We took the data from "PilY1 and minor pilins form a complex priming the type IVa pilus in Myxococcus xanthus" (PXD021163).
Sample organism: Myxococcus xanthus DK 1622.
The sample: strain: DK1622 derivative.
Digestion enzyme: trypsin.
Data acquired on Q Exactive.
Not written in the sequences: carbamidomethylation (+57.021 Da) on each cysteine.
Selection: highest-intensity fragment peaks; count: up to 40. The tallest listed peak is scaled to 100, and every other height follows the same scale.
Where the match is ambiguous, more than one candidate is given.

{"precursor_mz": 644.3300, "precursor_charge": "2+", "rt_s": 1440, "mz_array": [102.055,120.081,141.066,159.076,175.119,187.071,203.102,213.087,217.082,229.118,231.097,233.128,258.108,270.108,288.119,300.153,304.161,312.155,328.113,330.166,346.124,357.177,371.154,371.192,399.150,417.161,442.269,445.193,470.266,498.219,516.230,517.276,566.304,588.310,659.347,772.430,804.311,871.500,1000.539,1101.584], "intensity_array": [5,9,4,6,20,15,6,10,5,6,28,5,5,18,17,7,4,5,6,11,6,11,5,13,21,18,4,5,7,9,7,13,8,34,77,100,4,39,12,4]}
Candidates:
1. ADTEVLAANVER - 0.99
Modifications: none | Formula: C53H90N16O21 | Share of listed intensity explained: 86% | Bond coverage: 9 of 11 | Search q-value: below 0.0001 | Protein match: OmpA domain protein (MXAN_5194, Q1D1X6) | Position in protein: 33-44 | Organism: Myxococcus xanthus | Neutral mass: 1286.645 Da | Residues whose order the peaks leave open: A1-D2, N9-V10
Explained peaks:
y7 772.430
y6 659.347
y8 871.500
y5 588.310
TE internal 231.097
b4-H2O 399.150
y1 175.119
b4 417.161
b3-H2O 270.108
b3 288.119
b2 187.071
y4 517.276
y9 1000.539
TEV internal 330.166
TE-H2O internal 213.087
b5-H2O 498.219
b5 516.230
EV internal 229.118
TE-CO internal 203.102
a2 159.076
DTE-H2O internal 328.113
DTE internal 346.124
immonium E 102.055
DTEV internal 445.193
TEV-H2O internal 312.155
DT internal 217.082
y10 1101.584
y2 304.161